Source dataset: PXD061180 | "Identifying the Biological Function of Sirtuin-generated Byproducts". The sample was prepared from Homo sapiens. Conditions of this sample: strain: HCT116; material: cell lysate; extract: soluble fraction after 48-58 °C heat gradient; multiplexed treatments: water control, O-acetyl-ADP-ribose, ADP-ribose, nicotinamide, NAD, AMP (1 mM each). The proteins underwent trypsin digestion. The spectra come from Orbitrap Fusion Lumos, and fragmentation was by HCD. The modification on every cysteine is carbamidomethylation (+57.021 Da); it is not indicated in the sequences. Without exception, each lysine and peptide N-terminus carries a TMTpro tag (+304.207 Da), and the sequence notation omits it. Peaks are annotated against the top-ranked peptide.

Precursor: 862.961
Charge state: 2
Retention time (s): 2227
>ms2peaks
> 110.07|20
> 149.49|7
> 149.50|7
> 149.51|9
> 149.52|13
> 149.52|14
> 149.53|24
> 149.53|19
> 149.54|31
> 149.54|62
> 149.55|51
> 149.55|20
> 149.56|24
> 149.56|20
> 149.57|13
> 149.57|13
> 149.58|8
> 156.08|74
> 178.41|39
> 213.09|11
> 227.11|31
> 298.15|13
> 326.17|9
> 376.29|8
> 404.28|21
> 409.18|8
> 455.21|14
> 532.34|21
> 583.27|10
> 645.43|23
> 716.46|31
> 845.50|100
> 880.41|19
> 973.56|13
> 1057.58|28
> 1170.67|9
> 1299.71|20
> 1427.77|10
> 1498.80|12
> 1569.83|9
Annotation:
mz,ion
845.50,b5
156.08,y1
227.11,y2
716.46,b4
1057.58,b7
645.43,b3
404.28,b1
532.34,b2
110.07,immonium H
1299.71,b9
880.41,y8
455.21,int EPDL
298.15,y3
1498.80,b11
213.09,int PD
1427.77,b10
583.27,int PDLEQ
326.17,int PDL
1170.67,b8
409.18,y4-NH3
376.29,a1
Rank 1: VQLAEPDLEQAAH
Confidence in the match: confident, 99%
Next best: none found
Calculated monoisotopic mass: 1723.9066 Da | Cleavages seen: 11 of 12 | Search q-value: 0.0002 | Protein match: Translational activator of cytochrome c oxidase 1 (TACO1, Q9BSH4) | Location: 266-278